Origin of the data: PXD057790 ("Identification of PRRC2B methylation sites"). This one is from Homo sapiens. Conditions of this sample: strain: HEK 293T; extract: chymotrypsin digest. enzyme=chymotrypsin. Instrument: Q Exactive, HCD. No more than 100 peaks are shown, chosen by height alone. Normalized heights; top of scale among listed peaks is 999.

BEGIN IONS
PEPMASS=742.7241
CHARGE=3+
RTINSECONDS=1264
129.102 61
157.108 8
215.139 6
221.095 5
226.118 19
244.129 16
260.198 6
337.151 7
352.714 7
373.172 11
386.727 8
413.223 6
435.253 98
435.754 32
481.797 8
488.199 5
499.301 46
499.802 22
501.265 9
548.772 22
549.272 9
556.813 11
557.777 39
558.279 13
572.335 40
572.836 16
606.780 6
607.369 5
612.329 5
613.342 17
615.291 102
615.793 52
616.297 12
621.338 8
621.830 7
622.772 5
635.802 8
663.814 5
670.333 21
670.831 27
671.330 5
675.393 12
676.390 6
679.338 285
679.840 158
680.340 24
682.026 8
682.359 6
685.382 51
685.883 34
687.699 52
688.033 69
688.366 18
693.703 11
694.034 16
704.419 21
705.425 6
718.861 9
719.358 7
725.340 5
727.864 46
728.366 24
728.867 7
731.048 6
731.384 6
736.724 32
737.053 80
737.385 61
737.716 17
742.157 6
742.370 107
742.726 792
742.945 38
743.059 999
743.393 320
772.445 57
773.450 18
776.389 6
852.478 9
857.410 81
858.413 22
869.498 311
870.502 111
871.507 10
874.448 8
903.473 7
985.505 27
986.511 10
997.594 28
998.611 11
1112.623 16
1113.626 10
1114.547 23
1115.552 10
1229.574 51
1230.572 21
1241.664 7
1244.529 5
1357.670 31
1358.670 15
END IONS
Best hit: RQQSIEDKEDKPPPRQKF (near certain)
Modifications: none; Elemental formula: C96H156N30O31; Calculated monoisotopic mass: 2225.1553 Da; Precursor error: -2.2 ppm; Protein: Protein PRRC2B (PRRC2B, Q5JSZ5); Location: 477-494; Species: Homo sapiens; Measured neutral mass: 2225.150 Da
What each peak is: precursor+++ isotope = 743.059, precursor+++ = 742.726, precursor+++ 2nd isotope = 743.393, y7 = 869.498, b11++ = 679.338, b11++ isotope = 679.840, y7 isotope = 870.502, b10++ = 615.291, y7++ = 435.253, b7 = 857.410, precursor-NH3+++ = 737.053, precursor-NH3+++ isotope = 737.385, y6 = 772.445, b10++ isotope = 615.793, y11++ = 685.382, b10 = 1229.574, b12++ = 727.864, y8++ = 499.301, b9++ = 557.777, y11++ isotope = 685.883, y7++ isotope = 435.754, precursor-H2O+++ = 736.724, b11 = 1357.670, y8 = 997.594, b11-NH3++ = 670.831, b8 = 985.505, b11++ 2nd isotope = 680.340, b12++ isotope = 728.366, b9 = 1114.547, b7 isotope = 858.413, b9-H2O++ = 548.772, y8++ isotope = 499.802, b10 isotope = 1230.572, int(PPPRQK) = 704.419, b11-H2O++ = 670.333, y6 isotope = 773.450, b5 = 613.342, precursor-NH3+++ 2nd isotope = 737.716, y9 = 1112.623, int(DK) = 244.129, b11 isotope = 1358.670, b9++ isotope = 558.279, b10++ 2nd isotope = 616.297, y5 = 675.393, y9++ = 556.813, int(EDK) = 373.172, b8 isotope = 986.511, b9 isotope = 1115.552, y7 2nd isotope = 871.507, y9 isotope = 1113.626, int(KEDK) = 501.265, y7-NH3 = 852.478, b9-H2O++ isotope = 549.272, b12-H2O++ = 718.861, y6++ = 386.727, y10++ = 621.338, y10 = 1241.664, b12-H2O++ isotope = 719.358, b12++ 2nd isotope = 728.867, int(PPPRQK) isotope = 705.425, b3 = 413.223, b10-NH3++ = 606.780, b13++ = 776.389, b11-NH3++ isotope = 671.330, int(DKED) = 488.199, y10-H2O++ = 612.329, int(PPRQK) = 607.369